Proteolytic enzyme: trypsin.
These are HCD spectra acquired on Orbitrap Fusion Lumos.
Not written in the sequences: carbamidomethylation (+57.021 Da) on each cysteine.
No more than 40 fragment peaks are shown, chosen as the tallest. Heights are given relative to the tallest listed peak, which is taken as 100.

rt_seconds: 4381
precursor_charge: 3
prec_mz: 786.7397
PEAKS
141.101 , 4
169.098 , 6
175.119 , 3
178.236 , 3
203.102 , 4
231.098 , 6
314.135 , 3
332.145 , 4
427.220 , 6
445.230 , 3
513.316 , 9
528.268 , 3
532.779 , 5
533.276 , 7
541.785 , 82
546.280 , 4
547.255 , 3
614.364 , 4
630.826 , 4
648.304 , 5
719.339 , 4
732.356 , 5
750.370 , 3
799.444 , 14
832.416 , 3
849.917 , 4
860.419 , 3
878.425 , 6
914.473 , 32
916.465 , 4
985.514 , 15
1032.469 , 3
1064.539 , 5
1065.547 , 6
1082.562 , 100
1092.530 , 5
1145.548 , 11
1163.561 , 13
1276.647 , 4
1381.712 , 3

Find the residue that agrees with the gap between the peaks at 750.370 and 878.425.
The observed gap, 128.055, agrees with the residue mass of glutamine (Q), 128.059.

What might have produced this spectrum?
TETITGFQVDAIPAN(+0.98)GQTPIQR - 99%

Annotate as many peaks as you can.
internal PA-CO at 141.101; internal PA at 169.098; y1 at 175.119; a2 at 203.102; b2 at 231.098; b3-H2O at 314.135; b3 at 332.145; b4-H2O at 427.220; b4 at 445.230; y4 at 513.316; b5-H2O at 528.268; y10-H2O++ at 532.779; y10-NH3++ at 533.276; y10++ at 541.785; b5 at 546.280; y5 at 614.364; b7-H2O at 732.356; b7 at 750.370; y7 at 799.444; b8-H2O at 860.419; b8 at 878.425; y8 at 914.473; y9 at 985.514; y10 at 1082.562; b10 at 1092.530; b11-H2O at 1145.548; b11 at 1163.561; b12 at 1276.647; y13 at 1381.712